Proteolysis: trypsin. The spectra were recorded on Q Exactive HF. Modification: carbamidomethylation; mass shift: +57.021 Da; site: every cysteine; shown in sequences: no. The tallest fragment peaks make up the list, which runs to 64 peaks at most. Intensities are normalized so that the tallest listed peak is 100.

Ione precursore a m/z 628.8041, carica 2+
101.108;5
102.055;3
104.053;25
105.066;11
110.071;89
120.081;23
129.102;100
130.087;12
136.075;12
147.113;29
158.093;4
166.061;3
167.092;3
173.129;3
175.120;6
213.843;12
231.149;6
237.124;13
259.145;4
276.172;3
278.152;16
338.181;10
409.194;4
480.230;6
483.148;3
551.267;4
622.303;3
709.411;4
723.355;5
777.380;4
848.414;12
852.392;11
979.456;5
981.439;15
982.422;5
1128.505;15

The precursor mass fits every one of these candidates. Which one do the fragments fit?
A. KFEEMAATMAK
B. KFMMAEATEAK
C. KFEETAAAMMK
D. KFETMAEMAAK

Answer: C
Matches among the b and y ions: 6 for A, 4 for B, 14 for C and 5 for D.

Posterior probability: 0.99
Fragment matches: 101.108 -> a1, 102.055 -> Imm-E, 104.053 -> Imm-M, 120.081 -> Imm-F, 129.102 -> y1-H2O, 130.087 -> y1-NH3, 147.113 -> y1, 259.145 -> b2-NH3, 276.172 -> b2, 278.152 -> y2, 409.194 -> y3, 480.230 -> y4, 551.267 -> y5, 622.303 -> y6, 723.355 -> y7, 777.380 -> b7, 848.414 -> b8, 852.392 -> y8, 979.456 -> b9, 981.439 -> y9, 1128.505 -> y10